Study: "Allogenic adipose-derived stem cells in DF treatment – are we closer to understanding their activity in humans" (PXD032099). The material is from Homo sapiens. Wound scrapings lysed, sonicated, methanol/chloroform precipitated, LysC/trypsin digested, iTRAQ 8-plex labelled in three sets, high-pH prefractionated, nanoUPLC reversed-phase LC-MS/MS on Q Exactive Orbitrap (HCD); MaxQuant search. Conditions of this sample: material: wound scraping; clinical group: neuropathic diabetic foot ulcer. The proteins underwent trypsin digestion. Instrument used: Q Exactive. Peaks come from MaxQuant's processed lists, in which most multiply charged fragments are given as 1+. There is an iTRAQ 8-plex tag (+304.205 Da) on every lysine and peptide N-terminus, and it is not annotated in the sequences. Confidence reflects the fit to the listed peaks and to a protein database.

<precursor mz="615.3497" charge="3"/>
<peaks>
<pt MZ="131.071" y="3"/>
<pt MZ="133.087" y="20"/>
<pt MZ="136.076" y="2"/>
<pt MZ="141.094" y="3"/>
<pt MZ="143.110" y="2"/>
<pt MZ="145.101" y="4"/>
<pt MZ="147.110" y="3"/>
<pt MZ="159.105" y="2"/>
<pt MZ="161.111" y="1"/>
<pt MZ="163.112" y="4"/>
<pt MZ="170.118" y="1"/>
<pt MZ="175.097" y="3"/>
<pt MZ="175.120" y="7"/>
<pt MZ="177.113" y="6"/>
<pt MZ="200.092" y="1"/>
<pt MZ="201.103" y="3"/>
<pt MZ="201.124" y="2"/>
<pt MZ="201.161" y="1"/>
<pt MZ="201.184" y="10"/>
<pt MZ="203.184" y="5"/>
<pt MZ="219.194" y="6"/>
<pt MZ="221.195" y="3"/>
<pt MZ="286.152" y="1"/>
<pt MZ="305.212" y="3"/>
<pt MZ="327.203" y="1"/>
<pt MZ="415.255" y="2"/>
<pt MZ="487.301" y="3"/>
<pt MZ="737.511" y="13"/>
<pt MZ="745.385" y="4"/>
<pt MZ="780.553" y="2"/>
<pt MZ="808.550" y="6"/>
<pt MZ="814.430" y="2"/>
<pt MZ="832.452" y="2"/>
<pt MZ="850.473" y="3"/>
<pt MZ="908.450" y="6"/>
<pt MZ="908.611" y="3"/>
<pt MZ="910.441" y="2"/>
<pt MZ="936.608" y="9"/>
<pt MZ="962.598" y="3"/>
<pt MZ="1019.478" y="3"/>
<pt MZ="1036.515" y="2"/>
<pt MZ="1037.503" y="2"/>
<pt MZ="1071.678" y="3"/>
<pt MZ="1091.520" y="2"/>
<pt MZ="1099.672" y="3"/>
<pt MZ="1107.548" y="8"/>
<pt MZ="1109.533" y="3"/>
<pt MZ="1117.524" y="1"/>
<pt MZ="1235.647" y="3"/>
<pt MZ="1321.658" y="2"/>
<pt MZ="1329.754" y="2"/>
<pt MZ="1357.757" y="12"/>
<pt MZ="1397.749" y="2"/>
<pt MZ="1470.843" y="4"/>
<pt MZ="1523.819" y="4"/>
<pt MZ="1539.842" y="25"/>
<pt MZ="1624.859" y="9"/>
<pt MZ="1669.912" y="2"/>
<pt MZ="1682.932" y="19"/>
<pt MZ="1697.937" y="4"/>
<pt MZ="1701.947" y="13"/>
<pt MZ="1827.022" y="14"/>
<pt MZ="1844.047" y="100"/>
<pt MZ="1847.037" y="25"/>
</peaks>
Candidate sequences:
1. KAQYEEIAQR - 99%
Modifications: only the fixed ones; Calculated mass: 1843.0413 Da; Mass error: -7.6 ppm; Bonds covered: 7 of 9; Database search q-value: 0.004; Observed mass: 1843.027 Da; Order not shown by the fragments: A8-Q9
Ion assignments: 1844.047 is parent; 737.511 is b1; 1357.757 is b6; 936.608 is b3; 1107.548 is y9; 175.120 is y1; 908.450 is y7; 808.550 is b2; 1470.843 is b7; 745.385 is y6; 487.301 is y4; 1099.672 is b4; 908.611 is a3; 305.212 is whole tag; 1019.478 is y8-17; 1071.678 is a4; 1036.515 is y8; 136.076 is immonium Y; 780.553 is a2; 286.152 is y2-17